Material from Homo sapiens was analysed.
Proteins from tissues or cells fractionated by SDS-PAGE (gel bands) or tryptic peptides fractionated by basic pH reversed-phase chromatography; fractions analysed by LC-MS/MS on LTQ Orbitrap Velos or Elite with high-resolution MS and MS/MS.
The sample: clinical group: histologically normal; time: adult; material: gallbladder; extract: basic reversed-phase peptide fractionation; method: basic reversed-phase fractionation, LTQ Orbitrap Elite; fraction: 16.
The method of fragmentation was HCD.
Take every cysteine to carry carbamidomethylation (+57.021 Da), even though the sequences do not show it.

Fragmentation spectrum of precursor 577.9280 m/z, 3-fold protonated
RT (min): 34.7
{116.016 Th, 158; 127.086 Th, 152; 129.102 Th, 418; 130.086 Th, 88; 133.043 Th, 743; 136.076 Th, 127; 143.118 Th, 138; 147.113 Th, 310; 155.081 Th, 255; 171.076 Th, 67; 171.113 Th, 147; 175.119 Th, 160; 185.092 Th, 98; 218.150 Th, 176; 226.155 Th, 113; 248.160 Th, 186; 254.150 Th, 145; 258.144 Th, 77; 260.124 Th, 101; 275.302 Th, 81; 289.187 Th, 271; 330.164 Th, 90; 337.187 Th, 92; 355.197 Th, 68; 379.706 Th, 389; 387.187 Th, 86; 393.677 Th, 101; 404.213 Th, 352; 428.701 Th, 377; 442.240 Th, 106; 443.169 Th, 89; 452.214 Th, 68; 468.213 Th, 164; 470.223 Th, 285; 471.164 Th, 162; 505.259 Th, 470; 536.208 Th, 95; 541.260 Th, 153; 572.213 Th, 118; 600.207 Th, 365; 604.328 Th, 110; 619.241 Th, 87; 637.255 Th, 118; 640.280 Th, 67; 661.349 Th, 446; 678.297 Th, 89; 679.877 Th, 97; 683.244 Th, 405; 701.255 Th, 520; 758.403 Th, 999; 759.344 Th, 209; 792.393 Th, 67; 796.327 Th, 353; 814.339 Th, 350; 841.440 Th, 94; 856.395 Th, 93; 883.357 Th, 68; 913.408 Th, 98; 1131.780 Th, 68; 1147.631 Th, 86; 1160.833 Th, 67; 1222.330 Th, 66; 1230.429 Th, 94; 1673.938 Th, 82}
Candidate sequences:
1. DAM[Oxidation]HETLCPGVTDAAK (0.99)
Modifications: oxidation on M3; Chemical formula: C70H114N20O27S2; Precursor mass error: +1.0 ppm; Explained intensity: 69%; Backbone bonds with an ion: 12 of 15; Stretches of unproven order: D1-H4
Annotated peaks: 127.086: internal PG-CO, 129.102: y1-H2O+, 130.086: y1-NH3+, 133.043: C(cam) immonium, 147.113: y1+, 155.081: internal PG, 218.150: y2+, 254.150: internal PGV, 258.144: internal GVT, 289.187: y3+, 355.197: internal PGVT, 379.706: y8++, 387.187: y4-NH3+, 404.213: y4+, 443.169: a4+, 470.223: internal PGVTD, 471.164: b4+, 505.259: y5+, 536.208: b5-CH4SO+, 541.260: internal PGVTDA, 572.213: a5+, 600.207: b5+, 604.328: y6+, 637.255: b6-CH4SO+, 661.349: y7+, 683.244: b6-H2O+, 701.255: b6+, 758.403: y8+, 796.327: b7-H2O+, 814.339: b7+